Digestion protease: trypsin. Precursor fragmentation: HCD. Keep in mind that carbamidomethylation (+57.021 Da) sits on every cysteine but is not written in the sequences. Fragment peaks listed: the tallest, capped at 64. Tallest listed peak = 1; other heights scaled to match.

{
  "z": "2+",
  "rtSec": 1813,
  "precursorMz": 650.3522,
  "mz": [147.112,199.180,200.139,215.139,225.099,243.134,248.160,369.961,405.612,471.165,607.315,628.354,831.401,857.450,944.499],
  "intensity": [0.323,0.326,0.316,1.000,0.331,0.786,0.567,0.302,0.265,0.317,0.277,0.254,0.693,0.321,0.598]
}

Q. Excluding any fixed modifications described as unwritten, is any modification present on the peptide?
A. Negative.

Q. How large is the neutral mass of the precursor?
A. 1298.690 Da [(m/z − 1.00728) × 2].

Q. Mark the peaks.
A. 147.112 -> y(1) +K; 248.160 -> y(2) +T; 607.315 -> y(5) +DMI; 831.401 -> y(7) +SH; 243.134 -> b(2) +EL; 215.139 -> a(2); 225.099 -> SH internal; 471.165 -> SHDM internal

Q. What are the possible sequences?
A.
  ELLLSHDMITK | 99%

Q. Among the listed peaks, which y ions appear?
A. y1, y2, y5 and y7.

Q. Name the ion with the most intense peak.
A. The ion at m/z 215.139 is a(2), corresponding to the first 2 residues (EL), charge 1+, minus CO.

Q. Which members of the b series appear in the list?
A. b2.

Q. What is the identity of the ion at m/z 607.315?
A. At m/z 607.315 the ion is y(5), which denotes the last 5 residues (DMITK), charge 1+.